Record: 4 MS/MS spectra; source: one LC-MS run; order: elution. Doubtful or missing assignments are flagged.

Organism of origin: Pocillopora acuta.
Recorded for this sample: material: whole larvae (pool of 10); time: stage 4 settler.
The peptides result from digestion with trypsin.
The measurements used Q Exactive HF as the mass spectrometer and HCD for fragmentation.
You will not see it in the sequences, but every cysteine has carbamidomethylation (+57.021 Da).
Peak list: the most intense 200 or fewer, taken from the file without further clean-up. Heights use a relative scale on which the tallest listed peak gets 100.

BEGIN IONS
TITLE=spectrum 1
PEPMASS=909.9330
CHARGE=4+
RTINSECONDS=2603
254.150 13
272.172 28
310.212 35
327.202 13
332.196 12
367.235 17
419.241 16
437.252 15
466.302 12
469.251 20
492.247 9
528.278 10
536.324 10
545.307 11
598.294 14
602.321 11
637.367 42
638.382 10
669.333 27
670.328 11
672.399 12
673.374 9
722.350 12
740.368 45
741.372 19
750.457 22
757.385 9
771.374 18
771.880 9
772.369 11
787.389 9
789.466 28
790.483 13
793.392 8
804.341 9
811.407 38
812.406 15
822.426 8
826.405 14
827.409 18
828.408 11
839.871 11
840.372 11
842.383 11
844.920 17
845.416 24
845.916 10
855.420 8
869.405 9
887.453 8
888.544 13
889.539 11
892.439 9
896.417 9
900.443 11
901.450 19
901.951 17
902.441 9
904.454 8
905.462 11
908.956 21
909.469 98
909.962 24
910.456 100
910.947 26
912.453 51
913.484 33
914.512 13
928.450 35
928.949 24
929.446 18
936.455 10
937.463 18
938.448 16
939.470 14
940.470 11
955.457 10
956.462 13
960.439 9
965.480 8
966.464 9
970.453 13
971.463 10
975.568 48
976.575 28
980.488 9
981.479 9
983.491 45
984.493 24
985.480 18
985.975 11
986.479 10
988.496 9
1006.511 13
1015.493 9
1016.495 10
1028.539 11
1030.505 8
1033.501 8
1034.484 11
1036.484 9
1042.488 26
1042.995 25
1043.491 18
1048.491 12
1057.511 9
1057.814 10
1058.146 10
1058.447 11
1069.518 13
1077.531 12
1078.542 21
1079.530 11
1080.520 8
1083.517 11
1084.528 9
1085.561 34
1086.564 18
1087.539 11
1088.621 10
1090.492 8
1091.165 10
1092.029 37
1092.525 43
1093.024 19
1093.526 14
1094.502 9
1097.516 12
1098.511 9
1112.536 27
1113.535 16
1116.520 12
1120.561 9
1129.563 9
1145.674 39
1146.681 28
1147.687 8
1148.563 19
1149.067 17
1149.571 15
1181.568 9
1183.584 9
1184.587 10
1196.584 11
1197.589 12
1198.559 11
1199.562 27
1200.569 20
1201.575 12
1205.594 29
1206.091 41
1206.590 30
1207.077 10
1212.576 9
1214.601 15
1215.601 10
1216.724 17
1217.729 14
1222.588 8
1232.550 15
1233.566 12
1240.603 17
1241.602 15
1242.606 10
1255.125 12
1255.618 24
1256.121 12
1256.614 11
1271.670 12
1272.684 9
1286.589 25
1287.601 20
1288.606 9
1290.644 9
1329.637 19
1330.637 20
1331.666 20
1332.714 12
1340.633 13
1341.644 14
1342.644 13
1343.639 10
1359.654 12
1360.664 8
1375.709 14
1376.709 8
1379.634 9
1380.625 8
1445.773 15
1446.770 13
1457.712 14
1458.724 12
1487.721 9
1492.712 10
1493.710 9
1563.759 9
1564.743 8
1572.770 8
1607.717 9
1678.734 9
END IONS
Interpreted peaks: 332.196 (y3); 469.251 (y4); 598.294 (y5); 669.333 (y6); 740.368 (y7); 811.407 (y8); 912.453 (y9); 983.491 (y10); 492.247 (y10^2); 1112.536 (y11); 1199.562 (y12); 1286.589 (y13); 1678.734 (y17); 839.871 (y17^2); 896.417 (y18^2); 1116.520 (y22^2); 254.150 (b3); 367.235 (b4); 466.302 (b5); 771.374 (b13^2); 793.392 (y8-18); 965.480 (y10-18); 966.464 (y10-17); 1084.528 (y22-64^2); 1006.511 (b18-17^2); 1212.576 (precursor^3); 310.212 (int(VPL)); 602.321 (int(PLVYE)); 741.372 (y7+i); 771.880 (b13^2+i); 812.406 (y8+i); 840.372 (y17^2+i); 984.493 (y10+i); 1113.535 (y11+i); 1200.569 (y12+i); 1201.575 (y12+2i); 1287.601 (y13+i); 1288.606 (y13+2i)
Peptide: GVPLVYEAFNWQHGVFIASSM[Oxidation]SSEATAAAEHQGK isolated at M+1
Match confidence: 55%
Other possibilities: GVPLVYEAFN[Deamidated]WQHGVFIASSM[Oxidation]SSEATAAAEHQGK, 35%; GVPLVYEAFNWQ[Deamidated]HGVFIASSM[Oxidation]SSEATAAAEHQGK, 10%
The 1 Da shift has two readings: isotope or deamidation.

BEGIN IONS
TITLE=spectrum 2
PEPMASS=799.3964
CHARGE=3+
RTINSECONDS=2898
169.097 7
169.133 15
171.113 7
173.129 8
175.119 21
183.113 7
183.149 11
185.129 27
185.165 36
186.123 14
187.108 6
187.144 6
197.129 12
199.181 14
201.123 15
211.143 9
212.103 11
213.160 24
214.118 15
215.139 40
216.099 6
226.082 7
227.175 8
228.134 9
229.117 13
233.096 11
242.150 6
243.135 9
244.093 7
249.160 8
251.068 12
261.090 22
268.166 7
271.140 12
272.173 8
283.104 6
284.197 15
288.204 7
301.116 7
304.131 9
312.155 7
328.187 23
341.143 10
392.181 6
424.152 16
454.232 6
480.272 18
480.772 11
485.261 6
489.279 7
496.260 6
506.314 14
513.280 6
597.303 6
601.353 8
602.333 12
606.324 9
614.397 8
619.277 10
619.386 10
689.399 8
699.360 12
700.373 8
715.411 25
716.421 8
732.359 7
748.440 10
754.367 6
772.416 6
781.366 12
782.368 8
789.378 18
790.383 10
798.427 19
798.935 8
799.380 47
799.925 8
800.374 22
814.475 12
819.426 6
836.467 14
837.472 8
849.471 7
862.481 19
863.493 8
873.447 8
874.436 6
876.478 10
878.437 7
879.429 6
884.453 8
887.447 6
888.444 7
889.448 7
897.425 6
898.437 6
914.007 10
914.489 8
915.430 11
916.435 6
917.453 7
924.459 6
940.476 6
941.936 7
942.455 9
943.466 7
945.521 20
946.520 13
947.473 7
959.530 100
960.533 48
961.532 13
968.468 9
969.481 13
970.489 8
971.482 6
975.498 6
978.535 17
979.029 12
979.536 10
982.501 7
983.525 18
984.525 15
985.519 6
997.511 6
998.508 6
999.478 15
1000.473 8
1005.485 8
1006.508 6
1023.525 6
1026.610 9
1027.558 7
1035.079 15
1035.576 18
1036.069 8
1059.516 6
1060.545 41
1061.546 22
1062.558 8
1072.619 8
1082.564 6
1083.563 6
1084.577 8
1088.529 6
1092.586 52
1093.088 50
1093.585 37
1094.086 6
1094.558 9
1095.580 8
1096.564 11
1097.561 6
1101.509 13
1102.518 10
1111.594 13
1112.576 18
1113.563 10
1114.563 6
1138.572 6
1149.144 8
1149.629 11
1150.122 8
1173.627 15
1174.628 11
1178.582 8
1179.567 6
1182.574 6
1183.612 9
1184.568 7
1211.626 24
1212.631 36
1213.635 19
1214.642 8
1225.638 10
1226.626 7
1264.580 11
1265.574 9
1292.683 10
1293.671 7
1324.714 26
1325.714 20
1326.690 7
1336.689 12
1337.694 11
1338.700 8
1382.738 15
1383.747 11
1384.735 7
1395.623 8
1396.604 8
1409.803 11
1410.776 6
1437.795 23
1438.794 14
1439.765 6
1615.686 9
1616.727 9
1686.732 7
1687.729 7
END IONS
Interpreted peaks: 513.280 (y5); 699.360 (y6); 915.430 (y8); 1101.509 (y9); 1264.580 (y10); 1395.623 (y11); 1615.686 (y13); 1686.732 (y14); 941.936 (y16^2); 185.129 (b2); 284.197 (b3); 1293.671 (b12); 201.123 (y2-17); 496.260 (y5-17); 897.425 (y8-18); 1112.576 (b11-18); 916.435 (y8+i); 1102.518 (y9+i); 1265.574 (y10+i); 1687.729 (y14+i)
Peptide: AIVLDPVAGYMYWTDWGTHAK isolated at M+2
Match confidence: 90%
Other possibilities: none
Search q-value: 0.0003

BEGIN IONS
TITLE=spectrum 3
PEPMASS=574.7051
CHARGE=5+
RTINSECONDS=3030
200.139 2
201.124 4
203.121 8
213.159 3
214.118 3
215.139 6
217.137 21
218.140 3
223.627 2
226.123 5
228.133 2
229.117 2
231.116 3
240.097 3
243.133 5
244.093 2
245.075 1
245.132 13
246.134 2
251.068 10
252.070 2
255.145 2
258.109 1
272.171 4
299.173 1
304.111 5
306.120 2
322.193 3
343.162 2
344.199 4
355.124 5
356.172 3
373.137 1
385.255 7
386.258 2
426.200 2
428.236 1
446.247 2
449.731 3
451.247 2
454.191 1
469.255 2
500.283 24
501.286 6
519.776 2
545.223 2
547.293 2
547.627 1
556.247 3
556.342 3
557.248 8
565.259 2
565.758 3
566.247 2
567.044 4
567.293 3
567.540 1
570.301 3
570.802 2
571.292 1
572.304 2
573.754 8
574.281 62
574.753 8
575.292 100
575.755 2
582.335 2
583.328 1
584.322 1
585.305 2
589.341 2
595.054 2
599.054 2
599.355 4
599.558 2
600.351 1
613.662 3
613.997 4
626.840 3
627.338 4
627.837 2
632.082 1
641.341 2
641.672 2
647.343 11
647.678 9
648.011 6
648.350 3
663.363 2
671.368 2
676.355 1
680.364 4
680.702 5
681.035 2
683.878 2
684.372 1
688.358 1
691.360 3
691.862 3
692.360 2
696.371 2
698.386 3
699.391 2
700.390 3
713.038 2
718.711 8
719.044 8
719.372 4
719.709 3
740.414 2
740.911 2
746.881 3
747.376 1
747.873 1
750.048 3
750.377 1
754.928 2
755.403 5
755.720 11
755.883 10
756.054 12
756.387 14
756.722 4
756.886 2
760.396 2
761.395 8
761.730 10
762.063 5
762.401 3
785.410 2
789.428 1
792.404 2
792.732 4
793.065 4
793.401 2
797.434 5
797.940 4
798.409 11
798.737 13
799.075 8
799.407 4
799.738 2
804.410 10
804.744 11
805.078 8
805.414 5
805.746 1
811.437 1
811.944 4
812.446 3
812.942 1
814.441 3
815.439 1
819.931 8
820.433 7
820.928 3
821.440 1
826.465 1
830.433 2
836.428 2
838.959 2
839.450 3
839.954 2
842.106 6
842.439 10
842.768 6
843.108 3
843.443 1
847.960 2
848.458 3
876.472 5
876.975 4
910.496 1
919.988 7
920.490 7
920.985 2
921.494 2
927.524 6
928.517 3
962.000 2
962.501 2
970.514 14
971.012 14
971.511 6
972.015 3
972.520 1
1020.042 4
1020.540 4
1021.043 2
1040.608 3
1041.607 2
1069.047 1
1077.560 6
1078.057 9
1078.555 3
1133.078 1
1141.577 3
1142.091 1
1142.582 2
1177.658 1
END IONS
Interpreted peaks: 446.247 (y3); 223.627 (y3^2); 451.247 (y7^2); 519.776 (y8^2); 570.301 (y9^2); 626.840 (y10^2); 691.360 (y11^2); 755.883 (y12^2); 819.931 (y13^2); 876.472 (y14^2); 919.988 (y15^2); 613.662 (y15^3); 970.514 (y16^2); 647.343 (y16^3); 1020.042 (y17^2); 680.364 (y17^3); 1077.560 (y18^2); 718.711 (y18^3); 761.395 (y19^3); 804.410 (y20^3); 842.106 (y21^3); 245.132 (b2); 344.199 (b3); 428.236 (y3-18); 746.881 (y12-18^2); 962.000 (y16-17^2); 1069.047 (y18-17^2); 1133.078 (y19-17^2); 696.371 (b6-18); 217.137 (a2); 343.162 (int(QDV)); 355.124 (int(EQD-18)); 373.137 (int(EQD)); 218.140 (a2+i); 246.134 (b2+i); 570.802 (y9^2+i); 613.997 (y15^3+i); 627.338 (y10^2+i); 627.837 (y10^2+2i); 647.678 (y16^3+i); 648.011 (y16^3+2i); 648.350 (y16^3+3i); 680.702 (y17^3+i); 681.035 (y17^3+2i); 691.862 (y11^2+i); 692.360 (y11^2+2i); 719.044 (y18^3+i); 719.372 (y18^3+2i); 719.709 (y18^3+3i); 756.387 (y12^2+i); 756.886 (y12^2+2i); 761.730 (y19^3+i); 762.063 (y19^3+2i); 762.401 (y19^3+3i); 804.744 (y20^3+i); 805.078 (y20^3+2i); 805.414 (y20^3+3i); 820.433 (y13^2+i); 820.928 (y13^2+2i); 842.439 (y21^3+i); 842.768 (y21^3+2i); 843.108 (y21^3+3i); 876.975 (y14^2+i); 920.490 (y15^2+i); 920.985 (y15^2+2i); 921.494 (y15^2+3i); 962.501 (y16-17^2+i); 971.012 (y16^2+i); 971.511 (y16^2+2i); 972.015 (y16^2+3i); 1020.540 (y17^2+i); 1021.043 (y17^2+2i); 1078.057 (y18^2+i); 1078.555 (y18^2+2i)
Peptide: IMVLEQDVTSLKEEITHLLNDRDR isolated at M+2
Match confidence: 98%
Other possibilities: none
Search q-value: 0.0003
From protein: Uncharacterized protein (pdam_00001019, A0A3M6T656)

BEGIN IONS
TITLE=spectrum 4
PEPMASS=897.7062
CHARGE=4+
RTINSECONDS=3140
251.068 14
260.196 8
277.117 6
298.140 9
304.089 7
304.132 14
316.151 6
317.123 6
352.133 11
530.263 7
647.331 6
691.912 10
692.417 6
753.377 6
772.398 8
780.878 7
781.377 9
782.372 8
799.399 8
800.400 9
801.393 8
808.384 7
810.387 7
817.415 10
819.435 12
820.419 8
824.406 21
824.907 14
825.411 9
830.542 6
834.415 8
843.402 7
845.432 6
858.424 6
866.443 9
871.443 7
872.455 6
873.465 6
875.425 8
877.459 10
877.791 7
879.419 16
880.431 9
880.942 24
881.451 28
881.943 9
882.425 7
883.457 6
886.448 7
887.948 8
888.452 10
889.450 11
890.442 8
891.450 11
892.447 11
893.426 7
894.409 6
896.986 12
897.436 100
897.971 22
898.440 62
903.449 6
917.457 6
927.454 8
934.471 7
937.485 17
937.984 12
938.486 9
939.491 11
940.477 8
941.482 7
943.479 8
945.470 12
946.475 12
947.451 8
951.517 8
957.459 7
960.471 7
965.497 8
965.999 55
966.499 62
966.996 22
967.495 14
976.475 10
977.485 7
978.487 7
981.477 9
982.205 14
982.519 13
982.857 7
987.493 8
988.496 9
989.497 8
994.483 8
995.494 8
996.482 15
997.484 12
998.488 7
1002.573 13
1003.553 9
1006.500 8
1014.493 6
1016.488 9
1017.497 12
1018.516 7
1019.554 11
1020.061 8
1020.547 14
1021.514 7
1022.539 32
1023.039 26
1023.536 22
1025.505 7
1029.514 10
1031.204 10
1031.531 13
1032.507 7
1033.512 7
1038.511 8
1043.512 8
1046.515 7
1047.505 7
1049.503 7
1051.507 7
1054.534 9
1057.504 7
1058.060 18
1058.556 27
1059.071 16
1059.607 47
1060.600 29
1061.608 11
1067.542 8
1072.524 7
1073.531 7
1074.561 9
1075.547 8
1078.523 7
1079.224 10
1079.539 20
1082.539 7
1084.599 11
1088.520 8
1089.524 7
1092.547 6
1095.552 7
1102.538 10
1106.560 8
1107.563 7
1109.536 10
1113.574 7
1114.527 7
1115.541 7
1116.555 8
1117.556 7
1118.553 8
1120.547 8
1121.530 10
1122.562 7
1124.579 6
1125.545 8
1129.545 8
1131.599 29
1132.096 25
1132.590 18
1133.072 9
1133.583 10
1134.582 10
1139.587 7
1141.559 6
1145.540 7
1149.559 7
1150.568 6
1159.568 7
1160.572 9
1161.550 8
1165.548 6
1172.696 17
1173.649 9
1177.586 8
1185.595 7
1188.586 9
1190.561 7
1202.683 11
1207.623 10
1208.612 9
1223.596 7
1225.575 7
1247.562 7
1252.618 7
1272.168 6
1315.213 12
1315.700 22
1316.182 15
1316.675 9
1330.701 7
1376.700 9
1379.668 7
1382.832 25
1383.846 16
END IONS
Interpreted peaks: 260.196 (y2); 830.542 (y8); 1002.573 (y10); 1059.607 (y11); 1172.696 (y12); 1382.832 (y14); 691.912 (y14^2); 1019.554 (y19^2); 1315.213 (y24^2); 352.133 (b3); 1109.536 (b31^3); 692.417 (y14^2+i); 1020.061 (y19^2+i); 1383.846 (y14+i)
Peptide: FGM[Oxidation]GSFSNISEFVEHFENKPLIGGDSGVLTLLK isolated at M+2
Match confidence: 70%
Other possibilities: none